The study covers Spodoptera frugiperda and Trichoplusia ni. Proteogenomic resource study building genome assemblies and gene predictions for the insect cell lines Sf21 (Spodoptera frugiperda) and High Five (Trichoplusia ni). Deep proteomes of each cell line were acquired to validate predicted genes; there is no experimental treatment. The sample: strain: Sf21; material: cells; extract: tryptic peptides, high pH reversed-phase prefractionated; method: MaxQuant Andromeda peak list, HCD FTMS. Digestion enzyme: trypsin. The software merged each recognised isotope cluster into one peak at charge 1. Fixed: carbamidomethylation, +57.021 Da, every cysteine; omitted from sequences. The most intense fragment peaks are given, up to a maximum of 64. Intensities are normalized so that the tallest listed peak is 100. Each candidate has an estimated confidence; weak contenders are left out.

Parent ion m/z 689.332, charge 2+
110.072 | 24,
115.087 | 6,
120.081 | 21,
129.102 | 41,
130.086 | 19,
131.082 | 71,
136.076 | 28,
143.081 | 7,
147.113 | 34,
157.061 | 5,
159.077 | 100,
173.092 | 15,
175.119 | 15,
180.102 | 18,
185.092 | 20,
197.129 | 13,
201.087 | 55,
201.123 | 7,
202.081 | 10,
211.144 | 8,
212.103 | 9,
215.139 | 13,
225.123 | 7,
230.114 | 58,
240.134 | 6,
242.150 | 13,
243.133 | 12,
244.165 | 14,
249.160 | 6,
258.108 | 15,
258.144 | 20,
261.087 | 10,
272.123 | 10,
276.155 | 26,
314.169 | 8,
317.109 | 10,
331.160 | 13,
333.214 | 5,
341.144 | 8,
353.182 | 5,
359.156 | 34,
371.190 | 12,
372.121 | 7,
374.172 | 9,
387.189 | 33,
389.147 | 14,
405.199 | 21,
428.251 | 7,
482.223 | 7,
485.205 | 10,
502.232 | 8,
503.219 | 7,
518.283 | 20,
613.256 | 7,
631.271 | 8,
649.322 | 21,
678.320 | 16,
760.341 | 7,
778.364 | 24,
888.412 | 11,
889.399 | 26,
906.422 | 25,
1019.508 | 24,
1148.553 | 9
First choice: SAAEIQEMIEEK
Probability correct: 0.99
Alternatives: n/a
Mods: none
Molecular formula: C57H96N14O23S
Matched intensity: 75%
Bonds covered: 10 of 11
Precursor neutral mass: 1376.649 Da
Peak labels: 115.087 [internal AA-CO], 129.102 [y1-H2O+], 130.086 [y1-NH3+], 131.082 [a2+], 143.081 [internal AA], 147.113 [y1+], 159.077 [b2+], 173.092 [internal AE-CO], 201.087 [internal AE], 212.103 [b3-H2O+], 215.139 [internal EI-CO], 225.123 [internal EI-H2O], 230.114 [b3+], 242.150 [internal IQ], 243.133 [internal EI], 258.108 [internal QE], 258.144 [y2-H2O+], 272.123 [internal AAE], 276.155 [y2+], 314.169 [internal AEI], 331.160 [a4+], 341.144 [b4-H2O+], 353.182 [internal EIQ-H2O], 359.156 [b4+], 371.190 [internal EIQ], 374.172 [internal EMI], 387.189 [y3-H2O+], 389.147 [internal QEM], 405.199 [y3+], 502.232 [internal IQEM], 503.219 [internal EMIE], 518.283 [y4+], 649.322 [y5+], 778.364 [y6+], 888.412 [y7-H2O+], 889.399 [y7-NH3+], 906.422 [y7+], 1019.508 [y8+], 1148.553 [y9+]